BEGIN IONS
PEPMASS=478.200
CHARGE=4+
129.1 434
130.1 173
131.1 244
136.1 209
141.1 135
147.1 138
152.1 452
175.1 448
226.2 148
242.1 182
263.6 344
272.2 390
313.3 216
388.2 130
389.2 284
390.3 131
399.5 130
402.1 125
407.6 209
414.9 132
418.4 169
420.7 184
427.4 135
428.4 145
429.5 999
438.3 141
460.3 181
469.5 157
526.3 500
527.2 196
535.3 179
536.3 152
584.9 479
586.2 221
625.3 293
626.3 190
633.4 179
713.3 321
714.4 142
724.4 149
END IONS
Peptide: SAKDS(ph)DDEEEVVHVDR
Estimated probability: 0.50
Alternatives: S(ph)AKDSDDEEEVVHVDR (0.50)
Positional isomers that this scan does not fully resolve.
Protein: Syntaxin-1B (Stx1b, P61264); Precursor neutral mass: 1908.771 Da
Marked peaks, taking the likeliest candidate: 526.3 (y4), 584.9 (y14(3+) or b10-H2O(2+)), 175.1 (y1), 263.6 (y4(2+)), 625.3 (y5), 389.2 (y3), 131.1 (a2), 586.2 (b6-H3PO4), 313.3 (y5(2+)), 527.2 (y4 isotope), 724.4 (y6), 427.4 (y7(2+)), 141.1 (b2-H2O), 402.1 (b4)

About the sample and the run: The origin of the sample is Mus musculus. Instrument | Orbitrap Fusion Lumos. The fragment scans are low resolution (about ±0.5 m/z).